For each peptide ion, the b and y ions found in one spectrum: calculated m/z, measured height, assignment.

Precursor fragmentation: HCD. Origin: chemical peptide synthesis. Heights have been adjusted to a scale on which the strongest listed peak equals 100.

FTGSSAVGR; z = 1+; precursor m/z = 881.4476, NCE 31
    175.119 -> I=100 (y1)
    551.246 -> I=44 (b6)
    650.314 -> I=35 (b7)
    402.246 -> I=28 (y4)
    331.209 -> I=21 (y3)
    633.331 -> I=21 (y7)
    232.140 -> I=20 (y2)
    489.278 -> I=14 (y5)
    393.177 -> I=10 (b4)
    480.209 -> I=9 (b5)
    249.123 -> I=8 (b2)

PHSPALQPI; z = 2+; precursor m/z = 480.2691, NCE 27
    229.155 -> I=100 (y2)
    731.383 -> I=39 (b7)
    235.119 -> I=9 (b2)
    603.325 -> I=9 (b6)
    490.241 -> I=7 (b5)
    322.151 -> I=6 (b3)
    132.102 -> I=5 (y1)
    366.195 -> I=3 (b7^2)
    414.722 -> I=2 (b8^2)
    302.166 -> I=1 (b6^2)
    828.436 -> I=1 (b8)

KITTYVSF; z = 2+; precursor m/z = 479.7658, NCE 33
    166.086 -> I=100 (y1)
    253.118 -> I=69 (y2)
    607.345 -> I=24 (b5)
    706.413 -> I=16 (b6)
    444.282 -> I=6 (b4)
    793.445 -> I=6 (b7)
    343.234 -> I=4 (b3)
    242.186 -> I=3 (b2)

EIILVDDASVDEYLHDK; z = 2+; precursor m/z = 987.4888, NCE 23
    1406.607 -> I=100 (y12)
    866.425 -> I=73 (y15^2)
    356.218 -> I=71 (b3)
    809.883 -> I=60 (y14^2)
    469.302 -> I=57 (b4)
    568.370 -> I=47 (b5)
    1505.675 -> I=47 (y13)
    1105.516 -> I=45 (y9)
    243.134 -> I=40 (b2)
    919.416 -> I=36 (y7)
    1291.580 -> I=32 (y11)
    1176.553 -> I=30 (y10)
    399.199 -> I=28 (y3)
    1018.484 -> I=26 (y8)
    1618.760 -> I=20 (y14)
    804.389 -> I=17 (y6)
    512.283 -> I=16 (y4)
    675.346 -> I=16 (y5)
    798.424 -> I=15 (b7)
    869.461 -> I=15 (b8)
    753.341 -> I=13 (y13^2)
    262.140 -> I=12 (y2)
    683.397 -> I=12 (b6)
    956.494 -> I=11 (b9)
    922.967 -> I=5 (y16^2)
    1170.589 -> I=5 (b11)
    147.113 -> I=4 (y1)
    1299.631 -> I=3 (b12)
    1712.838 -> I=3 (b15)
    703.807 -> I=2 (y12^2)

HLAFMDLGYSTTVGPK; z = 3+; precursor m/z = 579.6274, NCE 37
    715.323 -> I=100 (b6)
    689.383 -> I=88 (y7)
    301.187 -> I=65 (y3)
    251.150 -> I=53 (b2)
    469.256 -> I=42 (b4)
    909.468 -> I=41 (y9)
    602.351 -> I=30 (y6)
    244.166 -> I=29 (y2)
    852.446 -> I=24 (y8)
    885.429 -> I=24 (b8)
    322.187 -> I=22 (b3)
    400.255 -> I=22 (y4)
    501.303 -> I=18 (y5)
    147.113 -> I=17 (y1)
    600.296 -> I=17 (b5)
    358.165 -> I=5 (b6^2)
    800.408 -> I=4 (y15^2)
    828.407 -> I=4 (b7)
    1022.552 -> I=3 (y10)
    300.652 -> I=2 (b5^2)

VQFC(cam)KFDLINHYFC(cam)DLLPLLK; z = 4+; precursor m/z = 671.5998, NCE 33
    470.334 -> I=100 (y4)
    228.134 -> I=38 (b2)
    260.197 -> I=32 (y2)
    994.445 -> I=29 (b15^2)
    1118.628 -> I=18 (y9)
    147.113 -> I=17 (y1)
    583.418 -> I=16 (y5)
    971.559 -> I=12 (y8)
    696.502 -> I=10 (y6)
    1011.032 -> I=10 (y16^2)
    1281.691 -> I=10 (y10)
    811.529 -> I=9 (y7)
    819.422 -> I=9 (y19^3)
    235.670 -> I=8 (y4^2)
    709.879 -> I=8 (y11^2)
    701.850 -> I=7 (b11^2)
    925.424 -> I=7 (b7)
    1038.508 -> I=7 (b8)
    1075.079 -> I=7 (y17^2)
    187.144 -> I=6 (y3^2)
    373.281 -> I=6 (y3)
    770.399 -> I=6 (y18^3)
    375.203 -> I=5 (b3)
    766.900 -> I=5 (y12^2)
    783.382 -> I=5 (b12^2)
    823.442 -> I=4 (y13^2)
    879.984 -> I=4 (y14^2)
    1265.635 -> I=4 (b10)
    717.055 -> I=3 (y17^3)
    856.916 -> I=3 (b13^2)
    1155.095 -> I=3 (y18^2)
    535.233 -> I=2 (b4)
    641.349 -> I=2 (y10^2)
    1050.987 -> I=2 (b16^2)
    1151.592 -> I=2 (b9)
    1402.694 -> I=2 (b11)
    292.213 -> I=1 (y5^2)
    571.613 -> I=1 (b13^3)
    663.299 -> I=1 (b15^3)
    1532.793 -> I=1 (y12)

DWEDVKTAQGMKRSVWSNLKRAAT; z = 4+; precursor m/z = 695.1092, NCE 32
    302.114 -> I=100 (b2)
    826.108 -> I=87 (y22^3)
    711.729 -> I=69 (y19^3)
    1003.042 -> I=51 (y18^2)
    744.751 -> I=44 (y20^3)
    783.094 -> I=44 (y21^3)
    669.030 -> I=31 (y18^3)
    852.970 -> I=31 (y15^2)
    952.518 -> I=29 (y17^2)
    546.336 -> I=27 (y5)
    546.183 -> I=24 (b4)
    694.891 -> I=22 (y12^2)
    120.066 -> I=20 (y1)
    916.999 -> I=18 (y16^2)
    431.156 -> I=16 (b3)
    635.348 -> I=16 (y17^3)
    860.495 -> I=11 (y8)
    1067.089 -> I=11 (y19^2)
    418.241 -> I=9 (y4)
    773.463 -> I=9 (y7)
    330.214 -> I=7 (y6^2)
    387.235 -> I=7 (y7^2)
    758.939 -> I=7 (y13^2)
    824.459 -> I=7 (y14^2)
    430.751 -> I=5 (y8^2)
    611.669 -> I=5 (y16^3)
    1046.574 -> I=5 (y9)
    523.791 -> I=4 (y9^2)
    568.982 -> I=4 (y15^3)
    645.251 -> I=4 (b5)
    273.672 -> I=2 (y5^2)
    959.467 -> I=2 (b16^2)
    1060.005 -> I=2 (b18^2)
    1116.623 -> I=2 (y20^2)

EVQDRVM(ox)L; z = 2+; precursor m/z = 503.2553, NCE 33
    777.392 -> I=100 (y6)
    649.334 -> I=65 (y5)
    279.137 -> I=17 (y2)
    534.307 -> I=15 (y4)
    229.118 -> I=12 (b2)
    132.102 -> I=11 (y1)
    628.305 -> I=9 (b5)
    727.373 -> I=6 (b6)
    389.200 -> I=4 (y6^2)
    874.409 -> I=4 (b7)
    378.206 -> I=2 (y3)

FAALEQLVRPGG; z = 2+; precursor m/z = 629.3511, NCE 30
    855.468 -> I=100 (y8)
    290.150 -> I=96 (b3)
    219.113 -> I=90 (b2)
    726.426 -> I=71 (y7)
    386.215 -> I=65 (y4)
    485.283 -> I=55 (y5)
    230.114 -> I=52 (y3)
    598.367 -> I=43 (y6)
    1039.589 -> I=42 (y10)
    968.552 -> I=40 (y9)
    1028.589 -> I=26 (b9)
    403.234 -> I=11 (b4)
    1110.627 -> I=8 (y11)
    532.277 -> I=6 (b5)
    660.335 -> I=6 (b6)
    773.419 -> I=6 (b7)
    514.798 -> I=3 (b9^2)
    363.716 -> I=2 (y7^2)
    428.238 -> I=2 (y8^2)
    872.488 -> I=2 (b8)
    484.780 -> I=1 (y9^2)

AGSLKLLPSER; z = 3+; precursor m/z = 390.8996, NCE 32
    488.246 -> I=100 (y4)
    391.194 -> I=45 (y3)
    570.361 -> I=29 (b6)
    244.627 -> I=24 (y4^2)
    714.414 -> I=23 (y6)
    175.119 -> I=20 (y1)
    601.330 -> I=17 (y5)
    457.277 -> I=8 (b5)
    129.066 -> I=7 (b2)
    329.182 -> I=6 (b4)
    842.509 -> I=6 (y7)
    216.098 -> I=5 (b3)
    304.162 -> I=5 (y2)
    421.758 -> I=4 (y7^2)
    683.445 -> I=4 (b7)
    550.327 -> I=3 (y10^2)

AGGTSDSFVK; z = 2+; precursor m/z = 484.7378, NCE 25
    682.341 -> I=100 (y6)
    840.410 -> I=77 (y8)
    897.431 -> I=64 (y9)
    129.066 -> I=50 (b2)
    783.388 -> I=29 (y7)
    147.113 -> I=24 (y1)
    595.309 -> I=23 (y5)
    186.087 -> I=21 (b3)
    287.135 -> I=18 (b4)
    480.282 -> I=14 (y4)
    392.198 -> I=11 (y7^2)
    246.181 -> I=9 (y2)
    420.709 -> I=7 (y8^2)
    449.219 -> I=5 (y9^2)
    393.250 -> I=4 (y3)
    341.674 -> I=2 (y6^2)
    489.194 -> I=2 (b6)
    723.294 -> I=2 (b8)
    374.167 -> I=1 (b5)

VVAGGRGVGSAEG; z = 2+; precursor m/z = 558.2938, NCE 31
    917.444 -> I=100 (y11)
    199.144 -> I=45 (b2)
    846.406 -> I=21 (y10)
    911.506 -> I=17 (b11)
    205.082 -> I=6 (y2)
    696.415 -> I=6 (b8)
    840.469 -> I=5 (b10)
    1016.512 -> I=5 (y12)
    270.181 -> I=4 (b3)
    459.225 -> I=4 (y11^2)
    276.119 -> I=3 (y3)
    456.257 -> I=2 (b11^2)
    520.778 -> I=2 (b12^2)
    753.437 -> I=2 (b9)
    789.385 -> I=2 (y9)
    420.738 -> I=1 (b10^2)
    597.347 -> I=1 (b7)

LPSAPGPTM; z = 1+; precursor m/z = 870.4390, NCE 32
    502.233 -> I=100 (y5)
    348.159 -> I=26 (y3)
    405.180 -> I=13 (y4)
    573.270 -> I=10 (y6)
    369.213 -> I=5 (b4)
    523.287 -> I=4 (b6)
    757.355 -> I=4 (y8)
    211.144 -> I=3 (b2)
    251.106 -> I=3 (y2)
    298.176 -> I=3 (b3)
    466.266 -> I=1 (b5)